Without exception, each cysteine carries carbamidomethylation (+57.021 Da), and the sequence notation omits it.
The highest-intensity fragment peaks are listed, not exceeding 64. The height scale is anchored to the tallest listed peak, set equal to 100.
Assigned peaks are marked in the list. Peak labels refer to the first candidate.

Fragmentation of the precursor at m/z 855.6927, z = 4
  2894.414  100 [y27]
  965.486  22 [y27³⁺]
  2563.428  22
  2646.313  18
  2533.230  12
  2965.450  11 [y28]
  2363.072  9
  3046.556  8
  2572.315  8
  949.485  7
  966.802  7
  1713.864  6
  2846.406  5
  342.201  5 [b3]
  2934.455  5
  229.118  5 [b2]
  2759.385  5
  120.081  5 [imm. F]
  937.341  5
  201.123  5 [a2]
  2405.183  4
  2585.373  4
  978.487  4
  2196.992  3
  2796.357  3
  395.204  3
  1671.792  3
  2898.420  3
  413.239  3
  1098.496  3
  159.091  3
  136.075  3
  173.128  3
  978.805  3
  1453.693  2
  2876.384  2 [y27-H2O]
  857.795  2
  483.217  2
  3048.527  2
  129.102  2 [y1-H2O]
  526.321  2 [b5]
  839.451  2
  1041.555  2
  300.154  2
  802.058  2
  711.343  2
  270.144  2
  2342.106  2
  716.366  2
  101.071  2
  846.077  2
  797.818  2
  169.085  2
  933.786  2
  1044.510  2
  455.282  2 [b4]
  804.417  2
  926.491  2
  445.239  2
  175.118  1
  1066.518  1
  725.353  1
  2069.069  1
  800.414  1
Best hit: VEILAPPNGSVPGDRITFDAFPGEPDKELNPK [0.60]; alternatively something unlisted [0.40]
Neutral mass: 3418.742 Da

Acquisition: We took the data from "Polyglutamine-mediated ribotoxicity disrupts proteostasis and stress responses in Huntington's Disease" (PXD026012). Species listed for the study: Homo sapiens and Mus musculus. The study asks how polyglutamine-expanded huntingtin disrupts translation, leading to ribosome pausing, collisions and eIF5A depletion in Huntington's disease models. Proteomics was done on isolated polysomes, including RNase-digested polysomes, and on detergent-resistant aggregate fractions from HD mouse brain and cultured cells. The sample: method: HCD, Orbitrap MS/MS peak list (MaxQuant). Protein digestion was performed with trypsin. Fragment peaks have been charge-reduced to 1+ wherever their charge could be determined.